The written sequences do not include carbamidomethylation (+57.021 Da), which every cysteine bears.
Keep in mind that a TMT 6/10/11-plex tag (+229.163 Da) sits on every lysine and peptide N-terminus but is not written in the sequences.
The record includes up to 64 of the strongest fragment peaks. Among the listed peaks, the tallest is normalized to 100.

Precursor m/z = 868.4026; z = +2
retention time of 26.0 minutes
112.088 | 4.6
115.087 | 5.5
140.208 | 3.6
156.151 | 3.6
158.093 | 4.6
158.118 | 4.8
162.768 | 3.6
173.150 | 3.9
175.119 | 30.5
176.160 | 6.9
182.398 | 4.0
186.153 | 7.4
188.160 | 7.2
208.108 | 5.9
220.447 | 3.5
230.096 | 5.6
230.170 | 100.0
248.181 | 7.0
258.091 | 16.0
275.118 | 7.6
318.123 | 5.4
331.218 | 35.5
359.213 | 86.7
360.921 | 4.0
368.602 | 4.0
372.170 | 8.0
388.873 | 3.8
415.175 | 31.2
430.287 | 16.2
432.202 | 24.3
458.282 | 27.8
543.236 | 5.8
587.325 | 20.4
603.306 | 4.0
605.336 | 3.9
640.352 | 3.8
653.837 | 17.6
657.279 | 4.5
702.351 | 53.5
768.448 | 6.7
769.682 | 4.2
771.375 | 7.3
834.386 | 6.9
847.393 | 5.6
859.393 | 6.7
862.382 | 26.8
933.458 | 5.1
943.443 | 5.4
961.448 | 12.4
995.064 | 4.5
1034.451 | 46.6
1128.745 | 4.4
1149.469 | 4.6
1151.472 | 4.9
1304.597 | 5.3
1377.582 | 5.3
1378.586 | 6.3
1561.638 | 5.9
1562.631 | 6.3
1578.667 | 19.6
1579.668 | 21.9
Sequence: EVEDCVTNQPCR
Probability: 99%
Modifications: only the fixed ones
Calculated monoisotopic mass: 1734.7868 Da
Bond coverage: 8 of 11
Species: Mus musculus
Measured neutral mass: 1734.791 Da
Fragment annotation:
ion	m/z
y1	175.119
y3	432.202
y8	1034.451
y9	1149.469
y11	1377.582
b1	359.213
b2	458.282
b3	587.325
b4	702.351
b5	862.382
b6	961.448
b9	1304.597
y1-NH3	158.093
y2-NH3	318.123
y3-NH3	415.175
y4-NH3	543.236
y5-NH3	657.279
b6-H2O	943.443
a1	331.218
a2	430.287
a5	834.386
a6	933.458
parent-H2O 2+	859.393
int(PC-CO)	230.096
int(PC)	258.091
immonium R-NH3	112.088
tag ion	230.170
y11 M+1	1378.586

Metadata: The sample under study is from Mus musculus. Sample details: strain: C57BL/6 background; material: tibialis anterior muscle; health: mixed: healthy and Duchenne muscular dystrophy models; multiplexed genotypes: wild type, mdx, mdx52 (3 mice each); fraction: IEF fraction 22. The digest was prepared with trypsin. Mass spectrometer: Q Exactive. Fragmentation method: HCD.